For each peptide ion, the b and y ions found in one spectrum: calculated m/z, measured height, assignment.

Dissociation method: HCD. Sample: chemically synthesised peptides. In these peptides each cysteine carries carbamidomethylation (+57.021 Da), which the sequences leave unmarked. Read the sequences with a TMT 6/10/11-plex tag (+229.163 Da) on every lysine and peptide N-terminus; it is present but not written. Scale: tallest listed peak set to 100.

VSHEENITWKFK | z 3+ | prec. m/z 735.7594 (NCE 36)
[376.276, 100] "y1"
[329.239, 95] "b1"
[463.232, 92] "b6^2"
[523.344, 91] "y2"
[682.372, 72] "b4"
[925.458, 68] "b6"
[939.020, 65] "y11^2"
[416.271, 57] "b2"
[1167.729, 49] "y5"
[880.602, 43] "y3"
[584.368, 38] "y5^2"
[553.330, 37] "b3"
[406.211, 36] "b5^2"
[533.844, 36] "y4^2"
[1066.681, 36] "y4"
[895.504, 34] "y10^2"
[811.415, 32] "b5"
[841.967, 32] "b10^2"
[826.974, 26] "y9^2"
[1038.542, 24] "b7"
[341.690, 23] "b4^2"
[697.932, 23] "y7^2"
[1139.589, 21] "b8"
[762.453, 18] "y8^2"
[440.805, 16] "y3^2"
[519.775, 16] "b7^2"
[915.501, 15] "b11^2"
[277.168, 11] "b3^2"
[1523.899, 11] "y8"

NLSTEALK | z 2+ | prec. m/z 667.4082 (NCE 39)
[344.213, 100] "b1"
[376.276, 76] "y1"
[457.297, 37] "b2"
[560.397, 32] "y3"
[489.360, 25] "y2"
[774.419, 25] "b5"
[845.457, 23] "b6"
[544.329, 22] "b3"
[877.519, 22] "y6"
[345.223, 15] "y4^2"
[645.377, 15] "b4"
[790.487, 12] "y5"
[958.541, 12] "b7"
[689.440, 11] "y4"
[990.603, 10] "y7"

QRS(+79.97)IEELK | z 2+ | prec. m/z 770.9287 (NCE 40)
[376.276, 100] "y1"
[489.360, 52] "y2"
[514.330, 48] "b2"
[358.229, 41] "b1"
[618.402, 28] "y3"
[860.529, 27] "y5"
[747.445, 16] "y4"

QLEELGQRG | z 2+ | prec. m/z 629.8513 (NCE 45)
[358.229, 100] "b1"
[729.398, 83] "b4"
[600.355, 75] "b3"
[471.313, 52] "b2"
[530.305, 45] "y5"
[659.347, 24] "y6"
[417.220, 19] "y4"
[901.474, 17] "y8"
[232.140, 15] "y2"
[788.390, 14] "y7"
[842.482, 11] "b5"
[360.199, 9] "y3"
[899.504, 9] "b6"